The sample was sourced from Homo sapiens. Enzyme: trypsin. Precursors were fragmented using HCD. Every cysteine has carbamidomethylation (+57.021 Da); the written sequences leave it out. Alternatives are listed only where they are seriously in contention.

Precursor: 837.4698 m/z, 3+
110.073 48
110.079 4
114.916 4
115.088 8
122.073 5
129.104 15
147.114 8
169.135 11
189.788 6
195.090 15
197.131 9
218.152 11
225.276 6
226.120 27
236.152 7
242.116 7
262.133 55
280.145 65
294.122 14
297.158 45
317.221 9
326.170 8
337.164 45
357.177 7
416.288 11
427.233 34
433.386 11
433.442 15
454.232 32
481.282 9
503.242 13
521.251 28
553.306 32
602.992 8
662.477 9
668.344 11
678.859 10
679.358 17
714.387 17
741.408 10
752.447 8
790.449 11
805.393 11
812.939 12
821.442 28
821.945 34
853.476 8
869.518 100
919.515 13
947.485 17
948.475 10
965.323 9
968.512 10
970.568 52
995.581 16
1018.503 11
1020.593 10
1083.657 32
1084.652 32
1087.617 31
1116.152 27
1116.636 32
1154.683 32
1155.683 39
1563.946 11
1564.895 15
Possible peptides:
1. AAHGPSPGSGKPQALALTPVEQVVAK, probability 99%
Monoisotopic mass: 2509.3653 Da | Intensity explained: 79% | Taxon: Homo sapiens
Peak assignments:
110.07  Imm-H
115.09  a2
129.10  y1-H2O
147.11  y1
169.14  internal PV-CO
195.09  internal HG
197.13  internal PV
218.15  y2
226.12  internal PQ
242.12  internal GPS
262.13  b3-H2O
280.15  b3
297.16  internal PQA
317.22  y3
337.16  b4
357.18  internal VEQ
416.29  y4
427.23  internal PGSGK
454.23  internal PVEQ
481.28  internal PQALA
503.24  b6-H2O
521.25  b6
553.31  internal PVEQV
678.86  b15++
714.39  b16++
812.94  b18-NH3++
821.44  b18++
821.95  b18++ isotope
869.52  y8
919.52  b20++
947.49  b11
970.57  y9
995.58  y20++
1083.66  y10
1084.65  y10 isotope
1087.62  y22++
1116.15  y23++
1154.68  y11
1155.68  y11 isotope
1563.95  y15